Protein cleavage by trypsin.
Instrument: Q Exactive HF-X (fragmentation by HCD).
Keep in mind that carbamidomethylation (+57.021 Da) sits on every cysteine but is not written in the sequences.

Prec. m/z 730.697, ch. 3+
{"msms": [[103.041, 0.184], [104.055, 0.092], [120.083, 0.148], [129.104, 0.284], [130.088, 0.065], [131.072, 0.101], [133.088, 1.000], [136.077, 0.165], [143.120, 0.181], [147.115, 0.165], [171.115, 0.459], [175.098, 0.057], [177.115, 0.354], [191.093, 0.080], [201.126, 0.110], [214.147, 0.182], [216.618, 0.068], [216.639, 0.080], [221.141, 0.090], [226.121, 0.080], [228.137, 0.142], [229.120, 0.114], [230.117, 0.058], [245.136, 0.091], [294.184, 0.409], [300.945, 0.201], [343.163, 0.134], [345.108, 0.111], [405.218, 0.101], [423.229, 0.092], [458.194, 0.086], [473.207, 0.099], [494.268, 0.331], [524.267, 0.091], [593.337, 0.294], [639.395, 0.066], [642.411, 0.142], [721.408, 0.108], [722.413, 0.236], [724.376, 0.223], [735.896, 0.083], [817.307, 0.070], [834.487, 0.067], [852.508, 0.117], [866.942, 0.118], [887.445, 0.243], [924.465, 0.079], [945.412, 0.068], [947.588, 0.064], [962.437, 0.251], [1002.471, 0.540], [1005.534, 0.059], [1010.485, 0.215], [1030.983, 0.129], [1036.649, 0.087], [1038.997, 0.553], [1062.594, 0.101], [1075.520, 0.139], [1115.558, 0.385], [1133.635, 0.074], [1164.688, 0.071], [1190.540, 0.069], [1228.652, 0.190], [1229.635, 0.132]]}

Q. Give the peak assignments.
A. 104.055 [imm(M)]; 120.083 [imm(F)]; 129.104 [y1-H2O]; 130.088 [y1-NH3]; 136.077 [imm(Y)]; 143.120 [a2]; 147.115 [y1]; 171.115 [b2]; 201.126 [int. ID-CO]; 228.137 [b3]; 229.120 [int. ID]; 294.184 [y2]; 343.163 [b4]; 345.108 [int. GGDD]; 405.218 [y3-H2O]; 423.229 [y3]; 458.194 [b5]; 473.207 [b9-NH3++]; 494.268 [y4]; 593.337 [y5]; 724.376 [y6]; 735.896 [y12++]; 817.307 [b8-NH3]; 866.942 [y14++]; 887.445 [y7]; 924.465 [y15++]; 945.412 [b9-NH3]; 962.437 [b9]; 1002.471 [y8]; 1010.485 [y17++]; 1038.997 [y18++]; 1075.520 [b10]; 1115.558 [y9]; 1228.652 [y10]

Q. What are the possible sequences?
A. LGGDDFDNKIIDYMVAEFK - 0.99

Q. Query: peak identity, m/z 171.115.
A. The ion at m/z 171.115 is b2, corresponding to the first 2 residues (LG), charge 1+.

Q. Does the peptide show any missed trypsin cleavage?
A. Missed sites: 1, after K9.

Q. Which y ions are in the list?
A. y1, y2, y3, y4, y5, y6, y7, y8, y9, y10, y12, y14, y15, y17 and y18.